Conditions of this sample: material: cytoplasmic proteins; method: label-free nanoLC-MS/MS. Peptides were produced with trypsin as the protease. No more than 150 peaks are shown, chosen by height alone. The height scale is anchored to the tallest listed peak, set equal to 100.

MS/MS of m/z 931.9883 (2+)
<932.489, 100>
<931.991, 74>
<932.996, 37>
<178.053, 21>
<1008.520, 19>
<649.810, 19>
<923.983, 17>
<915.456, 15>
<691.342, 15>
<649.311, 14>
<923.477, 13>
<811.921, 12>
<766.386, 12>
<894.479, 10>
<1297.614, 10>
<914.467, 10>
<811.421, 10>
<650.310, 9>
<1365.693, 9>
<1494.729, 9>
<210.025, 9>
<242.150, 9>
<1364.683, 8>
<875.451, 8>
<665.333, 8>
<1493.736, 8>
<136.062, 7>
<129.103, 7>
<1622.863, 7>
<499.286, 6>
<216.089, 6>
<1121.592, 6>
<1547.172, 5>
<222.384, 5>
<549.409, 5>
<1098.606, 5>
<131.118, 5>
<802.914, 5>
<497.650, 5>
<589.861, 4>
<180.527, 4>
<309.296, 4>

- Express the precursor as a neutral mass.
  With 1.00728 as the proton mass, (m/z − 1.00728) × 2 = 1861.962 Da.

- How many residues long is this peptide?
  Peptide length = 15 residues.

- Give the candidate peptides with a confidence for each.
  #1 IQKENEINKTYQAQR	99%

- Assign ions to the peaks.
  932.49 precursor^2 isotope; 931.99 precursor^2; 933.00 precursor^2 2nd isotope; 1008.52 y(8); 923.98 precursor-17^2 isotope; 923.48 precursor-17^2; 811.92 y(13)^2 isotope; 766.39 y(6); 894.48 y(7); 811.42 y(13)^2; 1365.69 y(11) isotope; 1494.73 y(12) isotope; 242.15 b(2); 1364.68 y(11); 875.45 y(14)^2; 665.33 y(5); 1493.74 y(12); 499.29 b(4); 1121.59 y(9); 802.91 y(13)-17^2

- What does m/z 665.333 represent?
  The peak at m/z 665.333 comes from y(5), that is, the last 5 residues (YQAQR), charge 1+.

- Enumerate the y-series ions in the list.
  y5, y6, y7, y8, y9, y11, y12, y13 and y14.

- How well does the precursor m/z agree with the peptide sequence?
  With a calculated m/z of 931.9896, the error comes to -1.4 ppm.

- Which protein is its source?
  Protein GrpE (grpE, P63191), residues 91 to 105.